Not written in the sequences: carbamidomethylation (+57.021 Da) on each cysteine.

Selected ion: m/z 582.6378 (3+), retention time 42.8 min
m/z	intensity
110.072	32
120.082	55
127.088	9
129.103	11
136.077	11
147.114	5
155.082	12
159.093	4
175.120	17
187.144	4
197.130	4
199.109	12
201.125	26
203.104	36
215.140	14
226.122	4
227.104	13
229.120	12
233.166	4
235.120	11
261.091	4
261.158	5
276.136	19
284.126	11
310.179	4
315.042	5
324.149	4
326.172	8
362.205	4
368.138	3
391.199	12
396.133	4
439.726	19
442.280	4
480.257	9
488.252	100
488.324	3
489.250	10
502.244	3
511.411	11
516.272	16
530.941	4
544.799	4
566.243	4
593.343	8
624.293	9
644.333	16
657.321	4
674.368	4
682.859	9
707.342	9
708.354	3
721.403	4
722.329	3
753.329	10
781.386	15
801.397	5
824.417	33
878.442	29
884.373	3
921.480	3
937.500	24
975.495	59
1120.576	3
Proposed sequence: VGPEGAFLPPHQGFHR
How sure: 90%
Mods: none
Monoisotopic mass: 1744.8798 Da
Explained intensity: 58%
Cleavages seen: 7 of 15
Protein match: Arylsulfatase A (ARSA, P15289)
Location: 128-143
Residues the ladder does not order: V1-F7, G13-H15
Annotated peaks:
m/z 110.072: imm. H
m/z 120.082: imm. F
m/z 127.088: GP-CO internal
m/z 129.103: a2
m/z 155.082: GP internal
m/z 175.120: y1
m/z 199.109: PE-CO internal
m/z 227.104: PE internal
m/z 235.120: PH internal
m/z 276.136: GAF internal
m/z 284.126: GPE internal
m/z 391.199: y6²⁺
m/z 439.726: y7²⁺
m/z 488.252: y8²⁺
m/z 516.272: y4
m/z 544.799: y9²⁺
m/z 644.333: y5
m/z 781.386: y6
m/z 878.442: y7
m/z 975.495: y8

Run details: Sample organism: Homo sapiens. Fragmentation mode: HCD.